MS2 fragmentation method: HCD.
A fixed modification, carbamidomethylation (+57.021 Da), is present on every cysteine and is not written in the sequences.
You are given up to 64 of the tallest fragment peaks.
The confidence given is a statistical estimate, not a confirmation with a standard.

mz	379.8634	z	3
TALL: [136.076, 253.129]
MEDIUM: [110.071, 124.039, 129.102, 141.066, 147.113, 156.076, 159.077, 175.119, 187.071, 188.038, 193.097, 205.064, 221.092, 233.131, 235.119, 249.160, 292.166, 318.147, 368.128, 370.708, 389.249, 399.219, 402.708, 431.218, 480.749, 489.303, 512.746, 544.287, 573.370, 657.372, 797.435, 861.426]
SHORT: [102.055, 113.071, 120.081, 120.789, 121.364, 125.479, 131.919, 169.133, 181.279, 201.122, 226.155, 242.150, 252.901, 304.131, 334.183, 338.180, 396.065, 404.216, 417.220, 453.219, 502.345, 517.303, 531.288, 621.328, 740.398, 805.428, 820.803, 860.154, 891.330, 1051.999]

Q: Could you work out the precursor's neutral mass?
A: 1136.568 Da; that is (m/z − 1.00728) times 3.

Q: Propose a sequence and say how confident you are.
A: LYGM(ox)IYKPH
Certainty: fairly high, 90%
Close rivals: LYGM(ox)LYKPH [very low, 10%]

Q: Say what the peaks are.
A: 136.08 -> imm. Y; 253.13 -> y2; 544.29 -> y4; 156.08 -> y1; 399.22 -> y7-64^2; 205.06 -> internal GM(ox); 657.37 -> y5; 480.75 -> y8-64^2; 431.22 -> y7^2; 249.16 -> a2; 368.13 -> internal YGM(ox); 110.07 -> imm. H; 221.09 -> internal YG; 235.12 -> y2-18; 370.71 -> y6-64^2; 402.71 -> y6^2; 861.43 -> y7; 318.15 -> internal GM(ox)I; 193.10 -> internal YG-28; 797.44 -> y7-64; 292.17 -> internal YK; 512.75 -> y8^2; 226.16 -> internal KP

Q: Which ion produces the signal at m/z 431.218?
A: The peak at m/z 431.218 belongs to y7^2, i.e. the last 7 residues (GMIYKPH), charge 2+.

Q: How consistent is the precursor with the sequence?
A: The m/z calculates to 379.8636, so the error is -0.4 ppm.

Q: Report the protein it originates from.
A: Dipeptidyl peptidase 9 (DPP9, Q86TI2), residues 621 to 629; the same sequence is also encoded elsewhere (other genes: 1).

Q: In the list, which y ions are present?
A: y1, y2, y4, y5, y6, y7 and y8.